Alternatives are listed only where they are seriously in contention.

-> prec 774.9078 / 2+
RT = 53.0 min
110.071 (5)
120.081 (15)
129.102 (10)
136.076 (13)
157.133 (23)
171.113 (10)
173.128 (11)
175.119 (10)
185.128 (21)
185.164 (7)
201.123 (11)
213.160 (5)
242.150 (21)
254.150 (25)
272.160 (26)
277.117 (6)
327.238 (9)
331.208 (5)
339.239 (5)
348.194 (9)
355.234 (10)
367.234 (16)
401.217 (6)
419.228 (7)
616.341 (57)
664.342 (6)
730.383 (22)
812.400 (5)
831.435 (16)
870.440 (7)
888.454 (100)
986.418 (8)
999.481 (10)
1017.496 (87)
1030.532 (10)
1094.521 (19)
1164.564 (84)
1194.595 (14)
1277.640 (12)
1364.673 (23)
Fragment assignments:
y1 +R	175.119
y3 +GV	331.208
y6 +PST	616.341
y7 +N	730.383
y8 +T	831.435
y9 +G	888.454
y10 +E	1017.496
y11 +F	1164.564
y12 +L	1277.640
y13 +S	1364.673
b2 +AI	185.128
b3 +S	272.160
y9-18	870.440
y10-18	999.481
b3-18	254.150
b4-18	367.234
a2	157.133
int. IS-28	173.128
int. IS	201.123
int. FE	277.117
int. SLF	348.194
imm. F	120.081
Peptide: AISLFEGTNPSTGVR - 99%
Modified residues: none
Molecular formula: C67H109N19O23
Calculated mass: 1547.7944 Da
Mass error: +4.3 ppm
Explained intensity: 78%
Bond coverage: 10 of 14
Taxon: Sordaria macrospora
Neutral mass: 1547.801 Da
Order taken from the database: A1-I2, P10-T12, G13-V14

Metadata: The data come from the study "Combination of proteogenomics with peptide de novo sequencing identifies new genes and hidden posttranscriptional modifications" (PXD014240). The sample was taken from Sordaria macrospora. Sample conditions: strain: R19027 (wild type); genotype: wild type; genome: PRJNA391581; material: mycelium; time: 7 days; medium: BMM liquid medium; method: trypsin digestion, pH 8. The proteins underwent trypsin digestion.